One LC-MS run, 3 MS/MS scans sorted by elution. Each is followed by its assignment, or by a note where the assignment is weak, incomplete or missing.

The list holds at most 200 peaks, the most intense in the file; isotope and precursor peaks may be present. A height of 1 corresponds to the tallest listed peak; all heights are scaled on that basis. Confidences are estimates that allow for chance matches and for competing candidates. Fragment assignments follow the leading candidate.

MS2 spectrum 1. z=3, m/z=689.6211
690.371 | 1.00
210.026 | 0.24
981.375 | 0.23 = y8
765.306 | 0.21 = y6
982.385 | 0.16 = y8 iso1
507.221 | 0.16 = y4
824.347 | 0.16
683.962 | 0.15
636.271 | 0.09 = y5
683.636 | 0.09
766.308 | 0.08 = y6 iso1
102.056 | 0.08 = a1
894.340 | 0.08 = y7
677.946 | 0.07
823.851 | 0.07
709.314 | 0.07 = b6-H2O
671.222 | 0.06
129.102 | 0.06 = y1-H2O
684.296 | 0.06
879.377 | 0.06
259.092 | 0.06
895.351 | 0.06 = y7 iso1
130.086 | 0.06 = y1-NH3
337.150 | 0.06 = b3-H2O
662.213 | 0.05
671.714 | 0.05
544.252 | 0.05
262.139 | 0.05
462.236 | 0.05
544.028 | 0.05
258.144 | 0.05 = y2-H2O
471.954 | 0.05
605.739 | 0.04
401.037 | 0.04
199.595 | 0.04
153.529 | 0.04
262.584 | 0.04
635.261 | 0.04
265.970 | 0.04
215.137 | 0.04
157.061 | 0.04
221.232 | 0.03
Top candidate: EPQKN[+0.9840]ESSNASEEEAC[+57.0215]EK
Chance of being right: 60%
Lower-ranked matches: EPQKNESSN[+0.9840]ASEEEAC[+57.0215]EK - 20%; EPQ[+0.9840]KNESSNASEEEAC[+57.0215]EK - 10%
Too few site-determining ions to place the modification firmly.
From protein: Ran-binding protein 3 (RANBP3, Q9H6Z4) | Measured neutral mass: 2065.841 Da

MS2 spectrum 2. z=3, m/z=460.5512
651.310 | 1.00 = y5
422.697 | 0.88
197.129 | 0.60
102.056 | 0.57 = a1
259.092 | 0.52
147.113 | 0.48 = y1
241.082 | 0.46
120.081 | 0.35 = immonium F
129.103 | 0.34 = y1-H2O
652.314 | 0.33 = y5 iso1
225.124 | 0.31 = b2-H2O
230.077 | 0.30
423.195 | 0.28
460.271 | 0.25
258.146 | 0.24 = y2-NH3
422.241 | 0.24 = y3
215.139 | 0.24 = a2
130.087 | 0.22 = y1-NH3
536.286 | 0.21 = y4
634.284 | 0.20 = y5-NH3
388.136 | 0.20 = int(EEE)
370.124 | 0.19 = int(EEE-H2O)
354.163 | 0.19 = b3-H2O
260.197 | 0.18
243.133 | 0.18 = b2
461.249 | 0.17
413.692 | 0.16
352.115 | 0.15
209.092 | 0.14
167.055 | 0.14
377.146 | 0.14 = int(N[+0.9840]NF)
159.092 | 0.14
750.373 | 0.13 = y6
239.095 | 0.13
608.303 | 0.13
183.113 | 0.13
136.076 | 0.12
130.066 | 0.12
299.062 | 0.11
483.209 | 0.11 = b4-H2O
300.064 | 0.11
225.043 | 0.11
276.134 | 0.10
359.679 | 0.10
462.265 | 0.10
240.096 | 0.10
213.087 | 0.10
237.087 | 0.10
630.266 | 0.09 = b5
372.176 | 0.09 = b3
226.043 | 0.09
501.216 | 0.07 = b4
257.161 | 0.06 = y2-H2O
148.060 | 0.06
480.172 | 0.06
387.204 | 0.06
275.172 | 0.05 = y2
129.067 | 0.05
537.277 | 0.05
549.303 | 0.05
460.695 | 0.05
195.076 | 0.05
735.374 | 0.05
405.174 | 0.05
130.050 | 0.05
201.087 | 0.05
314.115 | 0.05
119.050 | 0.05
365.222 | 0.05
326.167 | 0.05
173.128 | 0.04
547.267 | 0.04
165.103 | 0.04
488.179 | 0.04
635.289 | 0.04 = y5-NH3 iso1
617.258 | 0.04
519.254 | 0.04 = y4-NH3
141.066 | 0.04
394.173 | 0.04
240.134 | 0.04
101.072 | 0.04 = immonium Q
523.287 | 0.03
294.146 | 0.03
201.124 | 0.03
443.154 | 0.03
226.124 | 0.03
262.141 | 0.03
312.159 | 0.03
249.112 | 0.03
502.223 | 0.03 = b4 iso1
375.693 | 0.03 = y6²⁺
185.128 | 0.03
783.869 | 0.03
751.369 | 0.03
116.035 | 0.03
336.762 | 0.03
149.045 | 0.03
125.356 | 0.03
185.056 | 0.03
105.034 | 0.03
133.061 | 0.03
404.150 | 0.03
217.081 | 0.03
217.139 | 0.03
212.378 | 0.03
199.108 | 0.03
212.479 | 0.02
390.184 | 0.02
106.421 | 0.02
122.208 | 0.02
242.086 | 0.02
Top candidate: ELEEEVN[+0.9840]NFQK
Chance of being right: 85%
Lower-ranked matches: ELEEEVNN[+0.9840]FQK - 10%
Too few site-determining ions to place the modification firmly.
Modified residues: deamidation on N7 | Explained intensity: 45% | From protein: Septin-11 (SEPTIN11, Q9NVA2) | Measured neutral mass: 1378.632 Da | Residues the ladder does not order: E1-L2

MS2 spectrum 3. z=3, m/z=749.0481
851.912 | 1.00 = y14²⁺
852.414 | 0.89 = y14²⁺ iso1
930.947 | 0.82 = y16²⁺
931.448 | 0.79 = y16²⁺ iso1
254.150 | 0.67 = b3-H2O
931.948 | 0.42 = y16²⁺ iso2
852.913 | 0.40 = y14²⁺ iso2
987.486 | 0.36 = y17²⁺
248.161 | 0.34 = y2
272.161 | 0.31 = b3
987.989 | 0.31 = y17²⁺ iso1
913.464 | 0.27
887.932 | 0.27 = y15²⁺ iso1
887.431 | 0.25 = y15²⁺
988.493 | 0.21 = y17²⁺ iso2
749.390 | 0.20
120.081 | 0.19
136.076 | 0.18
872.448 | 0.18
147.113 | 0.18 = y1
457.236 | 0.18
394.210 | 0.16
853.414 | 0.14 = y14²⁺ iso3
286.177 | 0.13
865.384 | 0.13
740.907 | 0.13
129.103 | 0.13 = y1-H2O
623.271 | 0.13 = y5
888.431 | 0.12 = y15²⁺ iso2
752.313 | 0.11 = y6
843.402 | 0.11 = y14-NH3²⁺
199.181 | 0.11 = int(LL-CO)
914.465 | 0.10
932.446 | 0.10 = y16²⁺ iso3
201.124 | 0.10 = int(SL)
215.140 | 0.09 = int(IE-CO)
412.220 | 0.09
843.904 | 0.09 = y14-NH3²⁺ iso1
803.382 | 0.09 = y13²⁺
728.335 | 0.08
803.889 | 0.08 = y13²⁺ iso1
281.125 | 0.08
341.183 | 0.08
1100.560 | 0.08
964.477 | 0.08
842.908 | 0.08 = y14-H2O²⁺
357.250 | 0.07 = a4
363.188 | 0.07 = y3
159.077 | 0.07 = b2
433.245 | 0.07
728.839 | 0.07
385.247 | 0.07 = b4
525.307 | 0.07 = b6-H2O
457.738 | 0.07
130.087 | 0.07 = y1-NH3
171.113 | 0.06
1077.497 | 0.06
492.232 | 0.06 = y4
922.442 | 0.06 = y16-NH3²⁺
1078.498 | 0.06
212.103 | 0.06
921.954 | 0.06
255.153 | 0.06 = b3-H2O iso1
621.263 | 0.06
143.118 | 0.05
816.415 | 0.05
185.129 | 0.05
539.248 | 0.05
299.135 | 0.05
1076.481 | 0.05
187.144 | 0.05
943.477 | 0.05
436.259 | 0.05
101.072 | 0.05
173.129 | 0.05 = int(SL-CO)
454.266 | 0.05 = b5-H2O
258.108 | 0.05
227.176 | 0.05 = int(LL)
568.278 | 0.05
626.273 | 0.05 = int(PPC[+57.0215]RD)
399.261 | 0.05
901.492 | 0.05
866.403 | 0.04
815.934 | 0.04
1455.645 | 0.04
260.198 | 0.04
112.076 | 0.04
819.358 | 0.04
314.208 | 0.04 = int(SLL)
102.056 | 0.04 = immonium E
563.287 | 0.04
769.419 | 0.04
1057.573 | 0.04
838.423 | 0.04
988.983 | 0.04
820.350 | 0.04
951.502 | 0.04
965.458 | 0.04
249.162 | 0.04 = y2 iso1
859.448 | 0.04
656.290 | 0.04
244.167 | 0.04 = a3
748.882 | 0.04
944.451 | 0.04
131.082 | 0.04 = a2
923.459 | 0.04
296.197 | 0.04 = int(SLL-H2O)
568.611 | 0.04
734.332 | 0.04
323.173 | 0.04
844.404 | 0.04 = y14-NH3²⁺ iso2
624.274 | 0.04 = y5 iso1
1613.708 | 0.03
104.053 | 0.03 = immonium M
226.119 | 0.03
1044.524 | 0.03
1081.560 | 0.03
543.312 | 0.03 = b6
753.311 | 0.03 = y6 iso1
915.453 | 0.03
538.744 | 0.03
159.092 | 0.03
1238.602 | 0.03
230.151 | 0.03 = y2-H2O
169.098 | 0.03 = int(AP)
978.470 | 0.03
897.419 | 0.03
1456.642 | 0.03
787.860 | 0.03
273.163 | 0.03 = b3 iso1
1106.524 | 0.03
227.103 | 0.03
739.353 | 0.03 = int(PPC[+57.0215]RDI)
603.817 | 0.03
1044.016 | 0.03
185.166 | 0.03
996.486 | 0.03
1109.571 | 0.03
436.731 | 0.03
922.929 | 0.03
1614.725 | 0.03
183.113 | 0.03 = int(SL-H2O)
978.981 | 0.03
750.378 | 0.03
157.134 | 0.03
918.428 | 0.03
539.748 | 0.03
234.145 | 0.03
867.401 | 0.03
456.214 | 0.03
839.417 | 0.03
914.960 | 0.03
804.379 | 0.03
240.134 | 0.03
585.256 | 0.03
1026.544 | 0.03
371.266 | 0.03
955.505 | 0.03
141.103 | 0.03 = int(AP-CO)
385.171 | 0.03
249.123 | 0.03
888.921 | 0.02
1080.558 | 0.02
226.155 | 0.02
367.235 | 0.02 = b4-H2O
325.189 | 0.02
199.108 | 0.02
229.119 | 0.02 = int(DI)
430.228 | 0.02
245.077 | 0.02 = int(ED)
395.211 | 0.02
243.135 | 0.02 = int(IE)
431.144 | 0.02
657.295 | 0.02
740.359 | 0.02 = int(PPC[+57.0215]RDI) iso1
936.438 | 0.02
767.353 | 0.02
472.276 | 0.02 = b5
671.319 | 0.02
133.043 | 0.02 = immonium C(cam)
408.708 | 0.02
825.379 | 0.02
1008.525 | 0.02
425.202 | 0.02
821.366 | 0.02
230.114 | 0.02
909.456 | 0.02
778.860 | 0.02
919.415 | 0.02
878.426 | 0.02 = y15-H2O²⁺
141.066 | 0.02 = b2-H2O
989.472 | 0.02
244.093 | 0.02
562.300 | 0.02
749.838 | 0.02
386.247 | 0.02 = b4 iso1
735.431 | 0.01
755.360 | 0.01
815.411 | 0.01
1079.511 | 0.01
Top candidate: ASLLSAPPC[+57.0215]RDIVIEMEDTK
Chance of being right: 99%
Lower-ranked matches: -
Modified residues: carbamidomethylation on C9 | Explained intensity: 62% | From protein: Myoferlin (MYOF, Q9NZM1) | Measured neutral mass: 2244.122 Da | Residues the ladder does not order: A1-S2, P8-I14

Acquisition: Sample from Homo sapiens. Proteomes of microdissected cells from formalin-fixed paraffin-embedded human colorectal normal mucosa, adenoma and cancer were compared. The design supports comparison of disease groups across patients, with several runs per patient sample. Recorded for this sample: material: colorectal tissue, microdissected cells (FFPE); clinical group: adenoma. Digestion was done with trypsin. Which fragmentation method? HCD.